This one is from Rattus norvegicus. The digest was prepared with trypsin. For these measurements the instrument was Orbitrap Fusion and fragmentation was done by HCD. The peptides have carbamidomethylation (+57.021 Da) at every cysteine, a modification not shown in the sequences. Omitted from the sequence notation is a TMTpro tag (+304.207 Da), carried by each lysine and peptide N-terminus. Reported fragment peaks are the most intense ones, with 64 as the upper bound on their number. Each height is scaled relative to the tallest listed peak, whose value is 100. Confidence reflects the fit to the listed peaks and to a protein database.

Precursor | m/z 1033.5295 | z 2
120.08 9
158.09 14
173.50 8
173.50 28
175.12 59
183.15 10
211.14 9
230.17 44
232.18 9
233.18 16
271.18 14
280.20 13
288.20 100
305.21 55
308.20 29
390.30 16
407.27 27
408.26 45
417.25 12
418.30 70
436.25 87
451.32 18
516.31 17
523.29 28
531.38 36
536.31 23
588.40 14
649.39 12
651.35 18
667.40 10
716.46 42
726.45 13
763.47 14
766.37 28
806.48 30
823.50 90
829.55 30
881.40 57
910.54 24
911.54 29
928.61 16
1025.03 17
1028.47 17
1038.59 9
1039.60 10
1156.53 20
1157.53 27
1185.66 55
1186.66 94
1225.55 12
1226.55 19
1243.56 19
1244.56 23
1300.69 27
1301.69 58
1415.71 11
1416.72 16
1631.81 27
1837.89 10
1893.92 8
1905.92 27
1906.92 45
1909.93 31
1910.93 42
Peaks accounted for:
175.12 y1 +R
288.20 y2 +L
417.25 y3 +E
516.31 y4 +V
726.45 y6 +PI
823.50 y7 +P
910.54 y8 +S
1038.59 y9 +Q
1185.66 y10 +F
1300.69 y11 +D
1415.71 y12 +D
436.25 b1 +M
523.29 b2 +S
651.35 b3 +Q
766.37 b4 +D
881.40 b5 +D
1028.47 b6 +F
1156.53 b7 +Q
1243.56 b8 +S
158.09 y1-NH3
271.18 y2-NH3
806.48 y7-NH3
1225.55 b8-H2O
1631.81 b12-H2O
408.26 a1
1025.03 prec-NH3²⁺
183.15 internal-PI-CO
211.14 internal-PI
308.20 internal-PPI
407.27 internal-PPIV
536.31 internal-PPIVE
649.39 internal-PPIVEL
120.08 immonium F
305.21 whole tag
1039.60 y9 13C
1157.53 b7 13C
1244.56 b8 13C
1416.72 y12 13C
Sequence: MSQDDFQSPPIVELR (0.99)
PTMs: only the fixed ones
Elemental formula: C84[13C]7H145N21[15N]2O29S
Monoisotopic mass: 2065.0475 Da
Intensity explained: 60%
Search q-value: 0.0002
Precursor neutral mass: 2065.044 Da